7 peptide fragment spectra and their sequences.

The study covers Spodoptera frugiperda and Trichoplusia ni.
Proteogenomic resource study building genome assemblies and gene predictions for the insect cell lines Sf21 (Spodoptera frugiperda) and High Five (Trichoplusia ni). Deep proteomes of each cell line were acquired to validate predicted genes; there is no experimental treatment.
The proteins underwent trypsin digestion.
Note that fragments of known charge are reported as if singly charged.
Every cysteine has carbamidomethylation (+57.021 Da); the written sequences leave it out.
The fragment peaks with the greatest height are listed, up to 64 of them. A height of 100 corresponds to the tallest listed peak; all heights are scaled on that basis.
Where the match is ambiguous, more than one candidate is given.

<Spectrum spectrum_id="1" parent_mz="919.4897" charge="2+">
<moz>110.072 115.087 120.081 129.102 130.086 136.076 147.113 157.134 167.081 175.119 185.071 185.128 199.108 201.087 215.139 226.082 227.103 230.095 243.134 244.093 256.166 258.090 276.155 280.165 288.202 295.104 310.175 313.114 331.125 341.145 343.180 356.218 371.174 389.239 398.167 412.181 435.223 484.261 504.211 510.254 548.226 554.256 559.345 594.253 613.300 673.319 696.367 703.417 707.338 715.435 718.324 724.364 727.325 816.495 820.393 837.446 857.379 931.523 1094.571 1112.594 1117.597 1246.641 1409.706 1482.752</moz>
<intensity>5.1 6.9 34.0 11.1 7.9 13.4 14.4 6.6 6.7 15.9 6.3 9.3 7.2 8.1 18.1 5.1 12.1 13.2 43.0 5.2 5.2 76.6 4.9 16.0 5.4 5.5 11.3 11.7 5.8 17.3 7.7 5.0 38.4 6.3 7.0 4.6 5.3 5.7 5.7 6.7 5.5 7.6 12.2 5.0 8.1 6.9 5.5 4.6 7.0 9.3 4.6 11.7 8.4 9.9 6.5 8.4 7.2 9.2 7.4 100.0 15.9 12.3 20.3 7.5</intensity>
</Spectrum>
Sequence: LELPCIPGNEGVGIIEK
Est. probability: 99%
Peak assignments: {"y11": 1112.594, "b2": 243.134, "internal LPC": 371.174, "a2": 215.139, "y1": 147.113, "y5": 559.345, "y1-H2O": 129.102, "y7": 715.435, "b5": 613.300, "y1-NH3": 130.086, "internal PGNEGV": 554.256, "y14": 1482.752, "internal PGNE": 398.167, "y3": 389.239, "internal LPCI": 484.261, "b3": 356.218, "y2": 276.155}

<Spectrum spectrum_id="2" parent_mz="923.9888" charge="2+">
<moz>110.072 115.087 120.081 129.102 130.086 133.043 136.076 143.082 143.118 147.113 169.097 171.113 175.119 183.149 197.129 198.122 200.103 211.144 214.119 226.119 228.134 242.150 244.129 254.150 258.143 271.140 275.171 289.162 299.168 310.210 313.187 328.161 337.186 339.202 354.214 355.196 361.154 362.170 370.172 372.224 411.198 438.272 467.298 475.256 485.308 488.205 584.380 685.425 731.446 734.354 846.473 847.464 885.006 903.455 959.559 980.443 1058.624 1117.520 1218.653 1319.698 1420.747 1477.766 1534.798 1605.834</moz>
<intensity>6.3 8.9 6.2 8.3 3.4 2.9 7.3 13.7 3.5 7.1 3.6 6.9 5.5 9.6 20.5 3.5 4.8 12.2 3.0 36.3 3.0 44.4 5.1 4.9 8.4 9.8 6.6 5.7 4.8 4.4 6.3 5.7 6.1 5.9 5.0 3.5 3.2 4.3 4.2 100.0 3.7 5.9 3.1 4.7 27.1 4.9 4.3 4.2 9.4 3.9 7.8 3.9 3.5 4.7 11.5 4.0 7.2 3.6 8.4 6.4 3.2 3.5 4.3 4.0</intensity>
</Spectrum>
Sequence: AAVAGGTTCVIDFVLPQK
Est. probability: 99%
Peak assignments: {"y3": 372.224, "b3": 242.150, "internal PQ": 226.119, "y4": 485.308, "b2": 143.082, "internal LP": 211.144, "y8": 959.559, "internal LP-CO": 183.149, "y6": 731.446, "a2": 115.087, "y2-NH3": 258.143, "y10": 1218.653, "y1-H2O": 129.102, "y7": 846.473, "y9": 1058.624, "y1": 147.113, "internal AV": 171.113, "y2": 275.171, "y11": 1319.698, "b4": 313.187, "immonium F": 120.081, "internal LPQ": 339.202, "internal VLPQ": 438.272, "y3-H2O": 354.214, "internal VIDF": 475.256, "internal VLP": 310.210, "y14": 1534.798, "y5": 584.380, "internal DFV": 362.170, "y15": 1605.834, "y13": 1477.766, "y3-NH3": 355.196, "internal PQ-CO": 198.122, "internal AV-CO": 143.118, "y1-NH3": 130.086, "internal TCV": 361.154, "y12": 1420.747, "y4-H2O": 467.298, "internal VAG": 228.134, "immonium C(cam)": 133.043}

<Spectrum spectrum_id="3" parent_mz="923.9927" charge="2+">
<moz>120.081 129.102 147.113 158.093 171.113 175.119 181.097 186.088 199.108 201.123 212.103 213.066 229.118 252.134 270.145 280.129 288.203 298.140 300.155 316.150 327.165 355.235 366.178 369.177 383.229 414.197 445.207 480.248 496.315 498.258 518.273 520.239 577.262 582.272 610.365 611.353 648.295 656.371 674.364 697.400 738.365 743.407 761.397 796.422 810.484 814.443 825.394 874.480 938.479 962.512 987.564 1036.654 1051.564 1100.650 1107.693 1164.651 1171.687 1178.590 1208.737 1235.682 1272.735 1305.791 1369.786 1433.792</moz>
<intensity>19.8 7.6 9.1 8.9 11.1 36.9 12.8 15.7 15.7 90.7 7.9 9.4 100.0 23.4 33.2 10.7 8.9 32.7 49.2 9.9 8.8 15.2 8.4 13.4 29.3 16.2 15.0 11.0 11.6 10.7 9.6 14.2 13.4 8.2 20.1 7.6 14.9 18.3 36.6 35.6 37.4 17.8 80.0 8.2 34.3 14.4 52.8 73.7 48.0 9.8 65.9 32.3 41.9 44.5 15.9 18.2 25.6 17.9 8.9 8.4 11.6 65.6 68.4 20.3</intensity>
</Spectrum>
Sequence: DLANPTALLLSGVM[Oxidation]M[Oxidation]LR
Est. probability: 99%
Peak assignments: {"b2": 229.118, "a2": 201.123, "y7-CH4SO": 761.397, "y8-CH4SO": 874.480, "y13-CH4SO": 1369.786, "y9-CH4SO": 987.564, "y7": 825.394, "b3": 300.155, "y8": 938.479, "y10-CH4SO": 1100.650, "y9": 1051.564, "y6": 738.365, "y1": 175.119, "y6-CH4SO": 674.364, "internal PTA": 270.145, "internal PTAL": 383.229, "y11-CH4SO": 1171.687, "internal PTA-H2O": 252.134, "y13": 1433.792, "y10": 1164.651, "b4": 414.197, "internal PTALL": 496.315, "y12-CH4SO": 1272.735, "y4-CH4SO": 518.273, "y2": 288.203, "y1-NH3": 158.093, "y11": 1235.682, "b8": 796.422, "y4": 582.272}

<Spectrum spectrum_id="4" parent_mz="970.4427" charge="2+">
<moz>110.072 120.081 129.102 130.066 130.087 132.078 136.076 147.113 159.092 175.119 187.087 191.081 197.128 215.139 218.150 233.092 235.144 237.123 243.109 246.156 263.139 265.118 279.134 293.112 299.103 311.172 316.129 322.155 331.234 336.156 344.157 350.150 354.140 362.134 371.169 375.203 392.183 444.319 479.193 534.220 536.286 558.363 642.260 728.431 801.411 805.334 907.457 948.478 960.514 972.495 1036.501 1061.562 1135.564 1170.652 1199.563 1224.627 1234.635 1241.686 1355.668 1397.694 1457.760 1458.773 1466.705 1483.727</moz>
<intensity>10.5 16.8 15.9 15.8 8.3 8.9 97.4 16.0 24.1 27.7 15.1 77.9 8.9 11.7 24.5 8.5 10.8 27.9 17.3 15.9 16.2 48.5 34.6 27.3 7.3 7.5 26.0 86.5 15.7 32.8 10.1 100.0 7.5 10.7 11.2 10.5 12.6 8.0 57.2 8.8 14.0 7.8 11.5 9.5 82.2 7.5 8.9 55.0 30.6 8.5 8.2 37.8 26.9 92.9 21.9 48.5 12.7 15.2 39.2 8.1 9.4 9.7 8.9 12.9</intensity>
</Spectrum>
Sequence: YWEYVYEDSM[Oxidation]NLIAK
Est. probability: 99%
Peak assignments: {"b2": 350.150, "immonium Y": 136.076, "a2": 322.155, "b3": 479.193, "y10-CH4SO": 1135.564, "y2": 218.150, "immonium W": 159.092, "y10": 1199.563, "y1": 147.113, "y1-H2O": 129.102, "y3": 331.234, "y11-CH4SO": 1234.635, "internal EYV": 392.183, "b4": 642.260, "y7-CH4SO": 728.431, "y8": 907.457, "y9-CH4SO": 972.495, "y1-NH3": 130.087, "y9": 1036.501, "y12-CH4SO": 1397.694, "y4": 444.319, "y5": 558.363}

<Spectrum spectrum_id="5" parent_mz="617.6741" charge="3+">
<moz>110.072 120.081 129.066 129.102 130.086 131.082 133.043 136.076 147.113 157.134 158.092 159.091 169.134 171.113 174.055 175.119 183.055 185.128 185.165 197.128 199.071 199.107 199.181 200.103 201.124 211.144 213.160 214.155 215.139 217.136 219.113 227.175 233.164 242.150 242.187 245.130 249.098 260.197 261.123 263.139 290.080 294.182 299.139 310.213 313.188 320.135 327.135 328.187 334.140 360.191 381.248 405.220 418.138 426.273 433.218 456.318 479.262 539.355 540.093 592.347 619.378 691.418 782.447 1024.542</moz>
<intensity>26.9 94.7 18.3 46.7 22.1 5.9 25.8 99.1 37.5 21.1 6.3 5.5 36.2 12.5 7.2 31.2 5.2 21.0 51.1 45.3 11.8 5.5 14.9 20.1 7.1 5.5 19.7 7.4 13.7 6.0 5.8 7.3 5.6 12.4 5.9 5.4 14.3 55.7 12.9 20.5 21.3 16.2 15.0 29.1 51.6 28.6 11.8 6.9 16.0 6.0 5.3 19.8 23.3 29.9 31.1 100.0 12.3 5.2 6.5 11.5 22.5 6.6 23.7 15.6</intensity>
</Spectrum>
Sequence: IAQLICEQIYYPVLK
Est. probability: 99%
Peak assignments: {"y4": 456.318, "immonium Y": 136.076, "y2": 260.197, "b3": 313.188, "y1-H2O": 129.102, "y1": 147.113, "b4": 426.273, "internal PVL": 310.213, "immonium C(cam)": 133.043, "y6": 782.447, "internal CEQ": 418.138, "y5": 619.378, "y1-NH3": 130.086, "a2": 157.134, "b2": 185.128, "internal YPV": 360.191, "y2-H2O": 242.187, "b5": 539.355}

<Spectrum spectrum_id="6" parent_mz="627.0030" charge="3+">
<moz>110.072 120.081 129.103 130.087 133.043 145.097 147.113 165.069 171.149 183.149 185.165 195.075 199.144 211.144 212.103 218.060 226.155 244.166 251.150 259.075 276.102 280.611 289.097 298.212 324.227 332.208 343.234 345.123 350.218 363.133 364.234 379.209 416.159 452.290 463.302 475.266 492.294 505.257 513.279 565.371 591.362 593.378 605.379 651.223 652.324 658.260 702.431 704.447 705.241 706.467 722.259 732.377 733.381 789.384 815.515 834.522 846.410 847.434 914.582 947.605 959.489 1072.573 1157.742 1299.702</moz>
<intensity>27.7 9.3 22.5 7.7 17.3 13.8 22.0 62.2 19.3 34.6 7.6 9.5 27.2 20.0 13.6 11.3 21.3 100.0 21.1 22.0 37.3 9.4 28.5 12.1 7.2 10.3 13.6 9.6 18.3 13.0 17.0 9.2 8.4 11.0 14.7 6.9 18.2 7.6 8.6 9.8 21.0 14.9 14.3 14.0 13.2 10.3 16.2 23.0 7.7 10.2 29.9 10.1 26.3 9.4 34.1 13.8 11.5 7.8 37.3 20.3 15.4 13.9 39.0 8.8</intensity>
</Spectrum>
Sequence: M[Oxidation]QSACGAPIIQLHLVPK
Est. probability: 99%
Peak assignments: {"y2": 244.166, "y10": 1157.742, "b2": 276.102, "b7": 722.259, "internal ACG": 289.097, "immonium H": 110.072, "y1-H2O": 129.103, "y1": 147.113, "b2-NH3": 259.075, "y2-H2O": 226.155, "y8": 947.605, "internal HLV": 350.218, "internal IQLH": 492.294, "immonium C(cam)": 133.043, "internal LHL": 364.234, "internal PIIQLH": 702.431, "y5": 593.378, "internal LHLV": 463.302, "b6": 651.223, "y7": 834.522, "y3": 343.234, "b2-CH4SO": 212.103, "b3": 363.133, "internal PIIQ": 452.290, "b7-CH4SO": 658.260, "y6": 706.467, "internal PIIQL": 565.371, "b3-H2O": 345.123, "internal QLH": 379.209, "b4-H2O": 416.159, "y1-NH3": 130.087, "b7-NH3": 705.241, "internal PII": 324.227}

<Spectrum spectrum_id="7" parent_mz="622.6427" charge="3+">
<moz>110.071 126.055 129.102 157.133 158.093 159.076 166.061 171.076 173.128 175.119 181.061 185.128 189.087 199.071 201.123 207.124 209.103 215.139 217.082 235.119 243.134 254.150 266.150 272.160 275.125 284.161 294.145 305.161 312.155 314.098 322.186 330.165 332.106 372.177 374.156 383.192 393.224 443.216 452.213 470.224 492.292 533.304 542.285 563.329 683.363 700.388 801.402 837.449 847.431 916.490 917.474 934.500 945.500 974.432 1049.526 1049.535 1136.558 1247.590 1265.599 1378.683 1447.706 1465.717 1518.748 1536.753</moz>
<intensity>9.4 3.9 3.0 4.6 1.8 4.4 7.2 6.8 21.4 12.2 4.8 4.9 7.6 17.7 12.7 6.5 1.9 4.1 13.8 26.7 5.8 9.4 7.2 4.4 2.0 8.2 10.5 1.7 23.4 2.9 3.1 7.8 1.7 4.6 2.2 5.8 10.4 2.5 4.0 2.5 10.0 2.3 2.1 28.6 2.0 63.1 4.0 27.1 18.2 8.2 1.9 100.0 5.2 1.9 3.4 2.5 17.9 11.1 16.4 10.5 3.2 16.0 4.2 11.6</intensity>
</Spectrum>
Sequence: ESIASLESDPHHAVAFR
Est. probability: 99%
Peak assignments: {"y8": 934.500, "y6": 700.388, "y5": 563.329, "y7": 837.449, "internal PH": 235.119, "b3-H2O": 312.155, "internal SI-CO": 173.128, "y10": 1136.558, "b2-H2O": 199.071, "y11": 1265.599, "y13": 1465.717, "b2": 217.082, "internal SI": 201.123, "y1": 175.119, "y14": 1536.753, "y11-H2O": 1247.590, "y12": 1378.683, "y3": 393.224, "y4": 492.292, "immonium H": 110.071, "internal SIA-H2O": 254.150, "b3": 330.165, "a2": 189.087, "internal PH-CO": 207.124, "b4-H2O": 383.192, "internal LE": 243.134, "internal IA": 185.128, "internal IA-CO": 157.133, "internal PHH": 372.177, "internal AS": 159.076, "internal SIA": 272.160, "y14-H2O": 1518.748, "internal LE-CO": 215.139, "y9": 1049.526, "y13-H2O": 1447.706, "y2": 322.186, "internal ESD-H2O": 314.098, "internal PHHA": 443.216, "b5-H2O": 470.224, "internal PHHAV": 542.285, "internal HH": 275.125, "y6-NH3": 683.363, "y8-NH3": 917.474, "internal HA": 209.103, "y1-NH3": 158.093, "y2-NH3": 305.161, "internal ESD": 332.106}